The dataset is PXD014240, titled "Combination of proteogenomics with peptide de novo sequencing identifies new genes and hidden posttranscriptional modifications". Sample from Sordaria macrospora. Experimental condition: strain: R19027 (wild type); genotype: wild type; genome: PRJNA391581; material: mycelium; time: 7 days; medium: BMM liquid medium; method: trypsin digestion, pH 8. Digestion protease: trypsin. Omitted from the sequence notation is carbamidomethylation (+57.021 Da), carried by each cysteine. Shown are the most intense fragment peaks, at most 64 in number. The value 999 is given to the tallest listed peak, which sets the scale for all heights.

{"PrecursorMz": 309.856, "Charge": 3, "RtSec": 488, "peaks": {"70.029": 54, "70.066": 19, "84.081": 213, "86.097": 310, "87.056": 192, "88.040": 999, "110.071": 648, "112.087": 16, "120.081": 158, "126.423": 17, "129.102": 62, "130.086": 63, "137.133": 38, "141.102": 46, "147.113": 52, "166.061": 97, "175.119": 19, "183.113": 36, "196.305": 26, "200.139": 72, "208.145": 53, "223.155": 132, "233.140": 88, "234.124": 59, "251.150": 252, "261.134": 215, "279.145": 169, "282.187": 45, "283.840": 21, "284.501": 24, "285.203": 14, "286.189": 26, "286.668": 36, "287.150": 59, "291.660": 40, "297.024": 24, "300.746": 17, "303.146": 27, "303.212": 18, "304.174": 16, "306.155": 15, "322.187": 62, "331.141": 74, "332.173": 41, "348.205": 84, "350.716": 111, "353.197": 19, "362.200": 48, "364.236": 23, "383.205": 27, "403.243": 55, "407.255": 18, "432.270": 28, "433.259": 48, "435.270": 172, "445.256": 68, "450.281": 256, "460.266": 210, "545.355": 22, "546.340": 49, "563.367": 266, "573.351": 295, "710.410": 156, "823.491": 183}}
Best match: NLHIFRK (99%)
Modified residues: none
Formula: C43H70N14O9
Monoisotopic mass: 926.5450 Da
Explained intensity: 43%
Bonds covered: 6 of 6
From protein: G domain-containing protein (SMACR_06945, A0A8S8ZGE2)
Position in protein: 128-134
Protein's organism: Sordaria macrospora
Observed mass: 926.546 Da
Order taken from the database: none
Peak assignments: K-NH3 immonium (84.081); L/I immonium (86.097); a1 (87.056); H immonium (110.071); R-NH3 immonium (112.087); F immonium (120.081); y1-H2O (129.102); y1-NH3 (130.086); y1 (147.113); a2 (200.139); y4²⁺ (282.187); y2-H2O (285.203); y2-NH3 (286.189); y2 (303.212); prec-NH3³⁺ (304.174); y5²⁺ (350.716); internal-LHI (364.236); y6²⁺ (407.255); y3-H2O (432.270); y3-NH3 (433.259); y3 (450.281); b4-H2O (460.266); y4-H2O (545.355); y4-NH3 (546.340); y4 (563.367)